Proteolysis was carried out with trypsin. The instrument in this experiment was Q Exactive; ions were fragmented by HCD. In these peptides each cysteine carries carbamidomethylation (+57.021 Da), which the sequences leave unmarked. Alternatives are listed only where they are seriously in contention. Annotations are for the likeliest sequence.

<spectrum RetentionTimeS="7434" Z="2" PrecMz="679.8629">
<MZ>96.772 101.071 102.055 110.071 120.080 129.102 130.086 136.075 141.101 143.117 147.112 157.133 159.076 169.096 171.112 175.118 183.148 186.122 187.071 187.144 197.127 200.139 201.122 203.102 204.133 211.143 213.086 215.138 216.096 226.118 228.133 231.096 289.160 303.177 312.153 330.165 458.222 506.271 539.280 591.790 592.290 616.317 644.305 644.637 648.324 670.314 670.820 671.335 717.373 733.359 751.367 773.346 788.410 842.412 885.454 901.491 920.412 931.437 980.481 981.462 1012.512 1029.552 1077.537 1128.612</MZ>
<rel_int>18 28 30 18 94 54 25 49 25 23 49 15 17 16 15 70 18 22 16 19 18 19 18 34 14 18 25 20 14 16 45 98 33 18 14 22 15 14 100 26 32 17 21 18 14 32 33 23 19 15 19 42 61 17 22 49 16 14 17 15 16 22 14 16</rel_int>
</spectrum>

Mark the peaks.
[(101.071, "imm Q"), (102.055, "imm E"), (129.102, "y(1)-H2O"), (130.086, "y(1)-NH3"), (147.112, "y(1)"), (203.102, "a(2)"), (213.086, "b(2)-H2O"), (231.096, "b(2)"), (312.153, "b(3)-H2O"), (330.165, "b(3)"), (458.222, "b(4)"), (506.271, "y(9)-H2O^2+"), (717.373, "y(6)"), (788.410, "y(7)"), (901.491, "y(8)"), (1029.552, "y(9)"), (1128.612, "y(10)")]

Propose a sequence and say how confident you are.
TEVQIAEQEAIK
ID confidence: 99%

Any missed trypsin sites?
No missed sites.

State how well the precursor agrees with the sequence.
Since the calculated m/z is 679.8617, the error works out to +1.7 ppm.